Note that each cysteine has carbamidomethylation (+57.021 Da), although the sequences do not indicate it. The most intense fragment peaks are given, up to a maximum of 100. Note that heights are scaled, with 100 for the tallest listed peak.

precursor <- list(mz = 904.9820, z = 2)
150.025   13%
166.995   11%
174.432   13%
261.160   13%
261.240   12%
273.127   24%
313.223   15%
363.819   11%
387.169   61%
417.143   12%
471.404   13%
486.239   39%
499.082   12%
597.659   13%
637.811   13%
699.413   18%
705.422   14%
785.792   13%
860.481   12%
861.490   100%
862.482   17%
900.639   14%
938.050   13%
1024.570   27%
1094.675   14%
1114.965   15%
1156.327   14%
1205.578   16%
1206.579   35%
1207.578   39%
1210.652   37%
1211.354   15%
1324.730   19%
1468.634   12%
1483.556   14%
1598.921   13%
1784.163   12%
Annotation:
* 387.17 = b3
* 486.24 = b4
* 1210.65 = y11
* 1024.57 = y9
* 273.13 = b2
* 699.41 = y6
First choice: [+27.9949]-IMNVIGEPIDERGPIK 40%
Observed mass: 1807.949 Da

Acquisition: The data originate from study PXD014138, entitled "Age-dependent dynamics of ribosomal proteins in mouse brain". Sample species: Mus musculus. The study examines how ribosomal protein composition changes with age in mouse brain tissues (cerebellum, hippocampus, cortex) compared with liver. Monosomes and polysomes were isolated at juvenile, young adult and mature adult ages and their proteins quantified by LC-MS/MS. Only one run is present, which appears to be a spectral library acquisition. Recorded for this sample: strain: CD-1 IGS. The peptides result from digestion with trypsin. Spectra from Orbitrap Fusion.